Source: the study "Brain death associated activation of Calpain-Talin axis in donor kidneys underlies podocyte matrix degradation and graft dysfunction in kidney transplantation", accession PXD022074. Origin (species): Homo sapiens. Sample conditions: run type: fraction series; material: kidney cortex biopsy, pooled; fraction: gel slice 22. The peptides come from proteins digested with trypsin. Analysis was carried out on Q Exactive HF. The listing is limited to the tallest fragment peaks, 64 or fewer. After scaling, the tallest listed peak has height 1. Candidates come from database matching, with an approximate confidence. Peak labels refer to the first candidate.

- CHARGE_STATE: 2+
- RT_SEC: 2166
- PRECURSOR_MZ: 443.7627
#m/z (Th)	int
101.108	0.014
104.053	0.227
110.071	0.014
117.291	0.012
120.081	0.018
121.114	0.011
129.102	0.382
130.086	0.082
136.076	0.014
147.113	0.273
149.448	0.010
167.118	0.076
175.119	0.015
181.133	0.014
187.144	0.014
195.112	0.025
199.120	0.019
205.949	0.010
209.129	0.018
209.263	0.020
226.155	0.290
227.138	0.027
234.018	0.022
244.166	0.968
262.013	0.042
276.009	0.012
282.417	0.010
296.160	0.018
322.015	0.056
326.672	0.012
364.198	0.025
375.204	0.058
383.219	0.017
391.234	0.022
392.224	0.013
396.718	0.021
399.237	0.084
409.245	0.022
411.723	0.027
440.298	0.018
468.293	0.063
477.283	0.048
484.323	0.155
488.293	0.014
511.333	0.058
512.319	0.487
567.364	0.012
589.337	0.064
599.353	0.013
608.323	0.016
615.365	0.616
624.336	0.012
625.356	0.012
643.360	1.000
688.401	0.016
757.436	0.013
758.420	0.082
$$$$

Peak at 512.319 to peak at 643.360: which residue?
Delta = 131.041; match: methionine (M) (residue mass 131.040).

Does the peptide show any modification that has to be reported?
Yes, as follows: acetylation on the N-terminus.

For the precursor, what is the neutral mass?
885.511 Da, calculated as (m/z − 1.00728) × 2.

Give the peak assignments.
147.113 (y1) | 244.166 (y2) | 375.204 (y3) | 488.293 (y4) | 589.337 (y5) | 688.401 (y6) | 199.120 (b1) | 399.237 (b3) | 512.319 (b4) | 643.360 (b5) | 129.102 (y1-H2O) | 130.086 (y1-NH3) | 226.155 (y2-H2O) | 227.138 (y2-NH3) | 625.356 (b5-H2O) | 484.323 (a4) | 615.365 (a5) | 101.108 (imm. K) | 104.053 (imm. M)

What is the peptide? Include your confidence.
[Acetyl]-RVTIMPK, probability 85%